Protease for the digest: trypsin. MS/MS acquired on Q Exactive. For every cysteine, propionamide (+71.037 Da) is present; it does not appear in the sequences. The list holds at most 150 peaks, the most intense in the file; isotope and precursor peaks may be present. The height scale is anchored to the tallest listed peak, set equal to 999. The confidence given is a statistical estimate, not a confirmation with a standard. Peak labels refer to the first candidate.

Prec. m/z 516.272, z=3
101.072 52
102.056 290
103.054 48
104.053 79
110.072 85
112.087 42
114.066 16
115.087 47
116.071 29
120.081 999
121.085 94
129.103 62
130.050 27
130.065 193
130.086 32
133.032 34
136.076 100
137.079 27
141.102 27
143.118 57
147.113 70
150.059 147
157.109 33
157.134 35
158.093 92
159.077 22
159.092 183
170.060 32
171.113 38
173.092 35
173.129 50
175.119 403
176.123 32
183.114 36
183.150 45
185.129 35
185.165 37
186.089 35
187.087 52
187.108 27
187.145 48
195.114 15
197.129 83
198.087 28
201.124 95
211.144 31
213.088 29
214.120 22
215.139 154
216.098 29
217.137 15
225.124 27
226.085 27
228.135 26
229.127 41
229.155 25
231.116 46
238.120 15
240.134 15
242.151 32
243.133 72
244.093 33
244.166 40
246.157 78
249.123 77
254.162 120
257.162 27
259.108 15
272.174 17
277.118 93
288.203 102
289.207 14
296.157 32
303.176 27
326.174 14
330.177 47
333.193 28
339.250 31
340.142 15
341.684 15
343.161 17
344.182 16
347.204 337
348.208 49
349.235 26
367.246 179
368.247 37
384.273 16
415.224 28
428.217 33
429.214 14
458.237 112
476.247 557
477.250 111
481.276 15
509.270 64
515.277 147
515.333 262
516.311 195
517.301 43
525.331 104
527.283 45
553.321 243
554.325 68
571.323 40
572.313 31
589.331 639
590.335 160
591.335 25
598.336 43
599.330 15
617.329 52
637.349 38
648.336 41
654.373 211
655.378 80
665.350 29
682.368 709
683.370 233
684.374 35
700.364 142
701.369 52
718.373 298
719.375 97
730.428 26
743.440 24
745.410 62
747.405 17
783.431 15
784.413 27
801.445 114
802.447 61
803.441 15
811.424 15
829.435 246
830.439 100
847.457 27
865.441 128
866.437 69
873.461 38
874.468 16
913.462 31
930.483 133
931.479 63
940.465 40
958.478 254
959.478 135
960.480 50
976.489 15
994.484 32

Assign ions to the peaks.
y1 175.12 | y2 246.16 | y3 347.20 | y4 476.25 | y5 589.33 | y6 718.37 | y7 865.44 | y8 994.48 | b2 254.16 | b3 367.25 | b4 553.32 | b5 682.37 | b5^2 341.68 | b6 829.44 | b6^2 415.22 | b7 958.48 | y1-H2O 157.11 | y1-NH3 158.09 | y2-NH3 229.13 | y3-NH3 330.18 | y4-H2O 458.24 | y5-H2O 571.32 | y6-H2O 700.36 | b3-H2O 349.24 | b6-H2O 811.42 | b7-H2O 940.47 | b8-H2O^2 527.28 | a3 339.25 | a4 525.33 | a5 654.37 | a6 801.45 | a7 930.48 | TA internal 173.09 | PL-CO internal 183.15 | PL internal 211.14 | EL-CO internal 215.14 | EL-H2O internal 225.12 | EL internal 243.13 | EF-CO internal 249.12 | EF-H2O internal 259.11 | EF internal 277.12 | LET-H2O internal 326.17 | LET internal 344.18 | LWE internal 429.21 | immonium E 102.06 | immonium R-NH3 112.09 | immonium F 120.08 | immonium W 159.09 | immonium F+i 121.09 | y1+i 176.12 | y3+i 348.21 | b3+i 368.25 | y4+i 477.25 | b4+i 554.33 | y5+i 590.34 | y5+2i 591.34 | a5+i 655.38 | b5+i 683.37 | b5+2i 684.37 | y6-H2O+i 701.37 | y6+i 719.38 | a6+i 802.45 | b6+i 830.44 | y7+i 866.44 | a7+i 931.48 | b7+i 959.48 | b7+2i 960.48

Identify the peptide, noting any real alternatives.
#1 RPLWEFELETAR [0.99]